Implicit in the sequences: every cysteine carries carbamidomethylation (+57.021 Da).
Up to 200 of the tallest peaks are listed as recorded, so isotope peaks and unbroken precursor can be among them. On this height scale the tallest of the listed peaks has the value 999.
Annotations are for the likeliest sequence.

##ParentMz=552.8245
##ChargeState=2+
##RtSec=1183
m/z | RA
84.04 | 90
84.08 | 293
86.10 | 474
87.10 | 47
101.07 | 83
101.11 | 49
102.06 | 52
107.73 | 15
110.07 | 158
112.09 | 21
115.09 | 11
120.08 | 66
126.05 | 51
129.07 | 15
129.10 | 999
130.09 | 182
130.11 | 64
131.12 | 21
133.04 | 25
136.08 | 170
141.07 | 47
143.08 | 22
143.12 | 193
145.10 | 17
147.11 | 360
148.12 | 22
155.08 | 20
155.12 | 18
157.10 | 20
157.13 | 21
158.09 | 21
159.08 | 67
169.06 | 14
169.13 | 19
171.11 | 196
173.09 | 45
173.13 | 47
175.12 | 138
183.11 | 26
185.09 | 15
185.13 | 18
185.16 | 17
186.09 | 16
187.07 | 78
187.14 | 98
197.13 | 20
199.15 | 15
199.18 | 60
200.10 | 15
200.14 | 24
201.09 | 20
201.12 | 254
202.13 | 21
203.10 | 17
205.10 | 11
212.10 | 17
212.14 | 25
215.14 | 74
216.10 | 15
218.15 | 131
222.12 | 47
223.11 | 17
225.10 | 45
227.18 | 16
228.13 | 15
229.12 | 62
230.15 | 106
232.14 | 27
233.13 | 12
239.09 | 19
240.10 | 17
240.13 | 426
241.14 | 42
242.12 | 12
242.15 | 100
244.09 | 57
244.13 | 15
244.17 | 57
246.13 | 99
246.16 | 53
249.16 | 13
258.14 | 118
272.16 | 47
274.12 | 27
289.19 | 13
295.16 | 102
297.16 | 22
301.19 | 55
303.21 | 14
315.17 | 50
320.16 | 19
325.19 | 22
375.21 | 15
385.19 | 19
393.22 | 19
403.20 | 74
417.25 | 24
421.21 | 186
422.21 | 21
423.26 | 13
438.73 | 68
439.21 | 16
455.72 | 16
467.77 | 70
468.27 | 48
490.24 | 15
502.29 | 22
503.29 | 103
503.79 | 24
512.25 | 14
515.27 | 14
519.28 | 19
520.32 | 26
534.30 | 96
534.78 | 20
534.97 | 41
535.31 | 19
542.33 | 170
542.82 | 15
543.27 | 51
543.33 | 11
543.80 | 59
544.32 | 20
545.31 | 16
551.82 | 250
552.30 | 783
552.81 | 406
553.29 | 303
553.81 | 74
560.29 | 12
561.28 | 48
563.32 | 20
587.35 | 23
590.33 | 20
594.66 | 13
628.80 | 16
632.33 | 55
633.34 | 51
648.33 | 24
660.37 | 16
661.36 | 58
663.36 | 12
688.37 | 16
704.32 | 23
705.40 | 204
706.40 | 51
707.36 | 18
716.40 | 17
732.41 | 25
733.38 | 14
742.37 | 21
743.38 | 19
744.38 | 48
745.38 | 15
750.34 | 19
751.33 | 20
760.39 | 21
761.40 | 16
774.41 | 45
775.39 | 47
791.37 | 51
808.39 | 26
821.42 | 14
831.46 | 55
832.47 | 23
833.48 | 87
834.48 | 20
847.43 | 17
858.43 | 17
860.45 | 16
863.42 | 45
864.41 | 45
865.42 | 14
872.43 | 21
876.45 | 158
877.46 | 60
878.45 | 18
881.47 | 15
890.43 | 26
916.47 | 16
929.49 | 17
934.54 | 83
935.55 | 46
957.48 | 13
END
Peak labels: 147.11: y1 +K | 218.15: y2 +A | 542.33: y5 +PNI | 705.40: y6 +Y | 833.48: y7 +K | 417.25: y7++ | 934.54: y8 +T | 467.77: y8++ | 503.29: y9++ +A | 171.11: b2 +VA | 272.16: b3 +T | 563.32: b5 +KY | 660.37: b6 +P | 774.41: b7 +N | 129.10: y1-H2O | 130.09: y1-NH3 | 200.14: y2-H2O | 201.12: y2-NH3 | 688.37: y6-NH3 | 545.31: b5-H2O | 143.12: a2 | 244.17: a3 | 544.32: parent-NH3++ | 301.19: int ATK | 325.19: int PNI | 393.22: int TKY | 84.08: immonium K-NH3 | 86.10: immonium L/I | 101.11: immonium K | 136.08: immonium Y | 87.10: immonium L/I isotope | 130.11: y1-H2O isotope | 148.12: y1 isotope | 202.13: y2-NH3 isotope | 468.27: y8++ isotope | 503.79: y9++ isotope | 543.33: y5 isotope | 706.40: y6 isotope
Peptide: VATKYPNIAK
Estimated probability: 99%
PTMs: none
Formula: C51H85N13O14
Calculated monoisotopic mass: 1103.6339 Da
Share of listed intensity explained: 39%
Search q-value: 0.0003
Order not fixed by the main ion series: none

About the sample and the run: The digesting enzyme was trypsin.